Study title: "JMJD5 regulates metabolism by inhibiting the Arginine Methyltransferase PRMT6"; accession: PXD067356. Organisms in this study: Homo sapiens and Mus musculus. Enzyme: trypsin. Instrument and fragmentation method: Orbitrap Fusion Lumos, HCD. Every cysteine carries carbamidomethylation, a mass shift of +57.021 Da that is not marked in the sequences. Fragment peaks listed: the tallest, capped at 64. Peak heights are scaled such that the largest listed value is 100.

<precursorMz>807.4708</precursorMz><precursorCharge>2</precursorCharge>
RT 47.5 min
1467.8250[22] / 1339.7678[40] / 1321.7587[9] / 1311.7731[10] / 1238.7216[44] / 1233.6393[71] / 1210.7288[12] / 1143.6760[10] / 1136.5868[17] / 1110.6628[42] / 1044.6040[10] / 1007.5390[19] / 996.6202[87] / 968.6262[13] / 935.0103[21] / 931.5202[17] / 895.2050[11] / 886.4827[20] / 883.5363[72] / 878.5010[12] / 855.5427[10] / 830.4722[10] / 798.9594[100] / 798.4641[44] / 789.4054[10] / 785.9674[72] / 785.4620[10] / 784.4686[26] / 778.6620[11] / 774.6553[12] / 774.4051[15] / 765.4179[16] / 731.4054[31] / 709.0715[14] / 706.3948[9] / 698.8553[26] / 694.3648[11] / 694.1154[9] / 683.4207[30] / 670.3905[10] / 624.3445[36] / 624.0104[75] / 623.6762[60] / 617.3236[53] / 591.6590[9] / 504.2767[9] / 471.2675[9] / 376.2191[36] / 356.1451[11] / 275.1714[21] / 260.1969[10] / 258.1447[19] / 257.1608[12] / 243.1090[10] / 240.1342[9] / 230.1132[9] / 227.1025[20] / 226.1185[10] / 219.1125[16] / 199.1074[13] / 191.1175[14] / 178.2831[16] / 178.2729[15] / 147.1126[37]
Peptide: (+43.01)-SIARVLTVINQTQK, 85%
Mods: carbamylation on the N-terminus | Formula: C69H124N22O22 | Error: +0.6 ppm | Intensity explained: 52%
Interpreted peaks: 798.9594 [parent-NH3^2]; 996.6202 [b_9]; 883.5363 [b_8]; 798.4641 [parent-H2O^2]; 1238.7216 [b_11]; 1110.6628 [b_10]; 1339.7678 [b_12]; 147.1126 [y_1]; 376.2191 [y_3]; 731.4054 [y_6]; 683.4207 [b_6]; 784.4686 [b_7]; 1467.8250 [b_13]; 275.1714 [y_2]; 258.1447 [y_2-NH3]; 931.5202 [y_8]; 968.6262 [a_9]; 1210.7288 [a_11]; 257.1608 [y_2-H2O]; 830.4722 [y_7]; 1311.7731 [a_12]; 226.1185 [b_2-H2O]; 243.1090 [int(NQ)]; 1044.6040 [y_9]; 855.5427 [a_8]; 670.3905 [b_12^2]; 1143.6760 [y_10]; 471.2675 [b_4]; 230.1132 [int(QT)]; 1321.7587 [b_12-H2O]; 504.2767 [y_4]